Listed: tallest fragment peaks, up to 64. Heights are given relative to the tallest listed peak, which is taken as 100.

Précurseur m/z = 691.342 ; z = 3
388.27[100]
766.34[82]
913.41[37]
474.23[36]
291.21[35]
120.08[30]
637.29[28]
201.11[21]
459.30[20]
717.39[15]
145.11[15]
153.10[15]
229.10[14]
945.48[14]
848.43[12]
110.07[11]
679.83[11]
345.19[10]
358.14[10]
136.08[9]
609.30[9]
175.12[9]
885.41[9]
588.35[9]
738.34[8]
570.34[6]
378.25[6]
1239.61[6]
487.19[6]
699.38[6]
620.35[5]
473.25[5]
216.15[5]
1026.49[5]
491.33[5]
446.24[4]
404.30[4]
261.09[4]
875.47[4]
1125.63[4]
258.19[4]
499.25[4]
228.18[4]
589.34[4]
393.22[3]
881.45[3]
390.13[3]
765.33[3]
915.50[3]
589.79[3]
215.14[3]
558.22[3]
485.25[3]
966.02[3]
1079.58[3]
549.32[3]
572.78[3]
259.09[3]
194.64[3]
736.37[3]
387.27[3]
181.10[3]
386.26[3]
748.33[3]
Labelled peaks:
291.21,y1
388.27,y2
194.64,y2 2+
459.30,y3
588.35,y4
717.39,y5
848.43,y6
945.48,y7
473.25,y7 2+
216.15,b1
345.19,b2
474.23,b3
637.29,b4
766.34,b5
913.41,b6
1026.49,b7
570.34,y4-H2O
699.38,y5-H2O
748.33,b5-H2O
446.24,a3
609.30,a4
738.34,a5
885.41,a6
201.11,int(PM-CO)
215.14,int(LT)
229.10,int(PM)
259.09,int(EE)
261.09,int(ME)
358.14,int(PME)
390.13,int(MEE)
487.19,int(PMEE)
558.22,int(PMEEA)
120.08,imm(F)
136.08,imm(Y)
145.11,intact tag
Sequence: (+144.10)-AEEYEFLTPMEEAPK(+144.10)
ID confidence: firm, 99%
Other possibilities: n/a
PTMs: an iTRAQ 4-plex tag on the N-terminus and an iTRAQ 4-plex tag on K15 | Monoisotopic mass: 2071.0063 Da | Intensity explained: 81% | Bond coverage: 14 of 14 | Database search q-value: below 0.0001 | Protein: Rho GDP-dissociation inhibitor 1 (Arhgdia, Q99PT1) | Precursor neutral mass: 2071.004 Da | Residues whose order the peaks leave open: none

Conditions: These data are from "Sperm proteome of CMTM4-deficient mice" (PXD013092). The biological material was derived from Mus musculus. Protein digestion was performed with trypsin. The instrument in this experiment was Q Exactive.